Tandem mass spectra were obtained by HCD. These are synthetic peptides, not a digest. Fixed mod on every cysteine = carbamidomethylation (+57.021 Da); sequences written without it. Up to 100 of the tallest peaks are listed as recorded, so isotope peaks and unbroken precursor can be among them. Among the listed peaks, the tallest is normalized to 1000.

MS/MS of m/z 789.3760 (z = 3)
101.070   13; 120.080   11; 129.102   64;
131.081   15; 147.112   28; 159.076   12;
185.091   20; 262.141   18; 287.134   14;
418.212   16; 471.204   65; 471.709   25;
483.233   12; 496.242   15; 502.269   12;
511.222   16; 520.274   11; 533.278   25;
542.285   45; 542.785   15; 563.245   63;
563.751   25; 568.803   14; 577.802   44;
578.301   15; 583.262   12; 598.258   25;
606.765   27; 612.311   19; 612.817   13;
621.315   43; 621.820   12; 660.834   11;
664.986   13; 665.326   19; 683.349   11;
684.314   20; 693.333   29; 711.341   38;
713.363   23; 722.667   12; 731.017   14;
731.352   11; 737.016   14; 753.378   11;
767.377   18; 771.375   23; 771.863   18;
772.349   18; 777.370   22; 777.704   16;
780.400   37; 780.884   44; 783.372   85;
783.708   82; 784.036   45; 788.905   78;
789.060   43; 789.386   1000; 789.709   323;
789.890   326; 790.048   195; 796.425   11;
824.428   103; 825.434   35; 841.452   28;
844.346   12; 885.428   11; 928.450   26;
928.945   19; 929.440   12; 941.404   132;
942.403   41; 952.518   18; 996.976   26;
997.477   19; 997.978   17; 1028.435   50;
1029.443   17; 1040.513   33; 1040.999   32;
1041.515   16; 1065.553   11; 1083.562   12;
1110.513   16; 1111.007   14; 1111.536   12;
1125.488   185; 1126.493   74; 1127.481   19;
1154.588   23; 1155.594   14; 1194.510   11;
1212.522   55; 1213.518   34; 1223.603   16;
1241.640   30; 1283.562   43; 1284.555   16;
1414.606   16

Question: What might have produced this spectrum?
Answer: SAQSHSLLKMASPSPCTSSFDK, probability 99%

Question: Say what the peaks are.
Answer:
1125.488 → y10
941.404 → y8
824.428 → b8
783.372 → precursor-18^3
783.708 → precursor-18^3 M+1
1126.493 → y10 M+1
471.204 → y8^2
129.102 → y1-18
563.245 → y10^2
1212.522 → y11
1028.435 → y9
784.036 → precursor-18^3 M+2
542.285 → b10^2
577.802 → b11^2
1283.562 → y12
621.315 → b12^2
942.403 → y8 M+1
711.341 → b7
825.434 → b8 M+1
1213.518 → y11 M+1
1040.513 → y19^2
1241.640 → b12
693.333 → b7-18
147.112 → y1
606.765 → y11^2
928.450 → y17^2
996.976 → y18^2
471.709 → y8^2 M+1
598.258 → b6
563.751 → y10^2 M+1
533.278 → b10-18^2
713.363 → b14^2
1154.588 → b11
684.314 → y6
185.091 → SP internal
612.311 → b12-18^2
928.945 → y17^2 M+1
997.477 → y18^2 M+1
771.863 → y14^2
262.141 → y2
952.518 → b9
997.978 → y18^2 M+2
1029.443 → y9 M+1
511.222 → b5
1284.555 → y12 M+1
418.212 → KMAS internal
1223.603 → b12-18
1110.513 → b21^2
1414.606 → y13
131.081 → a2
496.242 → y4
578.301 → b11^2 M+1
542.785 → b10^2 M+1
1111.007 → b21^2 M+1
568.803 → b11-18^2
1155.594 → b11 M+1
287.134 → b3
612.817 → b12-18^2 M+1
101.070 → imm Q
621.820 → b12^2 M+1
483.233 → a5
159.076 → b2
1083.562 → b10
844.346 → y7
929.440 → y17^2 M+2
583.262 → y5
1065.553 → b10-18
660.834 → b13-18^2
753.378 → b15-17^2
120.080 → imm F
1194.510 → y11-18
683.349 → a7

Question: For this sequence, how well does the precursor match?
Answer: The error is +0.8 ppm relative to the theoretical m/z of 789.3754.